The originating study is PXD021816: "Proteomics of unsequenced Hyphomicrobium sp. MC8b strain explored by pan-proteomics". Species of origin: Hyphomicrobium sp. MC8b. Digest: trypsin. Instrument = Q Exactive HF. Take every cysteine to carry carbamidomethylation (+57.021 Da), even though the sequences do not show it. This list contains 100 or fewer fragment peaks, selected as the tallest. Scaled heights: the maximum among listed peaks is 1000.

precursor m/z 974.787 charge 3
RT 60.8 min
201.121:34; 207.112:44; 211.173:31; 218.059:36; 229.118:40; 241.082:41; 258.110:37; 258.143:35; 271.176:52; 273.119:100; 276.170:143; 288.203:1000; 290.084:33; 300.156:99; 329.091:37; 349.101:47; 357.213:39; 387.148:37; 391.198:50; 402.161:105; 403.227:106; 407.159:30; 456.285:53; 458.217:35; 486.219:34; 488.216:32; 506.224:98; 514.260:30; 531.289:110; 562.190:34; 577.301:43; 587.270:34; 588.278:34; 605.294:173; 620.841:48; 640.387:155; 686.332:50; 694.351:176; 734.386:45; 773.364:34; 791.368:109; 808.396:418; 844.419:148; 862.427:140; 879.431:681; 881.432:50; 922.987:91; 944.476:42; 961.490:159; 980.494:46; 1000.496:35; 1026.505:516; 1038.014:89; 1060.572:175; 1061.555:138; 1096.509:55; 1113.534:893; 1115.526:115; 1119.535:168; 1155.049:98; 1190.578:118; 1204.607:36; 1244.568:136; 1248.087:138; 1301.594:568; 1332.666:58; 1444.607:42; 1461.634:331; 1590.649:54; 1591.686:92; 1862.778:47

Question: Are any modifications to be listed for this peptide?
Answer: Yes, record oxidation on M16.

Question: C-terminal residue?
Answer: Arginine [R].

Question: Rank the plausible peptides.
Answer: {"FKDDVKEVVAGQECGM(ox)SFANYQDIR": "secure, 99%"}

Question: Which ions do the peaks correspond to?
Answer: 201.12 int EV-CO, 218.06 int CG, 229.12 int EV, 258.11 int QE, 258.14 int KE, 271.18 y2-NH3, 276.17 b2, 288.20 y2, 357.21 int VKE, 391.20 b3, 403.23 y3, 407.16 int YQD, 488.22 b4-H2O, 506.22 b4, 514.26 y4-NH3, 531.29 y4, 577.30 a5, 605.29 b5, 694.35 y5, 791.37 y6-NH3, 808.40 y6, 844.42 b7-H2O, 862.43 b7, 879.43 y7, 944.48 b8-NH3, 961.49 b8, 1026.51 y8, 1060.57 b9, 1096.51 y9-NH3, 1113.53 y9, 1862.78 y16

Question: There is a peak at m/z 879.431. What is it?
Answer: m/z 879.431 is assigned as y7, that is, the last 7 residues (ANYQDIR), charge 1+.

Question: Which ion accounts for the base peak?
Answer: Peak at m/z 288.203, assigned y2: the last 2 residues (IR), charge 1+.